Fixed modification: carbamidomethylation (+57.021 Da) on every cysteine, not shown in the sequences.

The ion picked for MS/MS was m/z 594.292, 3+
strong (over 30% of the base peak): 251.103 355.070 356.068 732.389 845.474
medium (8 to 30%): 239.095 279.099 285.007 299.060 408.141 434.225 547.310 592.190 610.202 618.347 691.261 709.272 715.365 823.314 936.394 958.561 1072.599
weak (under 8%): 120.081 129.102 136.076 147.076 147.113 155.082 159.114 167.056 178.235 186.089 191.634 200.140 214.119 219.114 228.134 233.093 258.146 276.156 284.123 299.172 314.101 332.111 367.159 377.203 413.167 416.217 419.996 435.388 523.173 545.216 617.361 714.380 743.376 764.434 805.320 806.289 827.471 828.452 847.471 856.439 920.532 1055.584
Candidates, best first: {"DYEDSVNILNALGTEK": "99%"}
PTMs: none | Chemical formula: C76H121N19O30 | Monoisotopic mass: 1779.8527 Da | Intensity explained: 70% | Observed mass: 1779.854 Da | Residues the ladder does not order: D1-Y2
Assignments: 129.102 y1-18, 136.076 imm(Y), 147.113 y1, 186.089 internal-NA, 200.140 internal-NI-28, 214.119 internal-VN, 228.134 internal-NI, 251.103 a2, 258.146 y2-18, 276.156 y2, 279.099 b2, 299.172 internal-LNA, 314.101 internal-EDS-18, 332.111 internal-EDS, 377.203 y3, 408.141 b3, 416.217 y4-18, 434.225 y4, 523.173 b4, 547.310 y5, 592.190 b5-18, 610.202 b5, 618.347 y6, 691.261 b6-18, 709.272 b6, 714.380 y7-18, 715.365 y7-17, 732.389 y7, 743.376 y14-17^2+, 806.289 b7-17, 823.314 b7, 827.471 y8-18, 828.452 y8-17, 845.474 y8, 936.394 b8, 958.561 y9, 1055.584 y10-17, 1072.599 y10

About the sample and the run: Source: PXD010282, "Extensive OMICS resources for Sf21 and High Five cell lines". The study's record names Spodoptera frugiperda and Trichoplusia ni. The enzyme used for digestion was trypsin. The peak lists were processed by MaxQuant, which moves fragments of known charge to their 1+ m/z.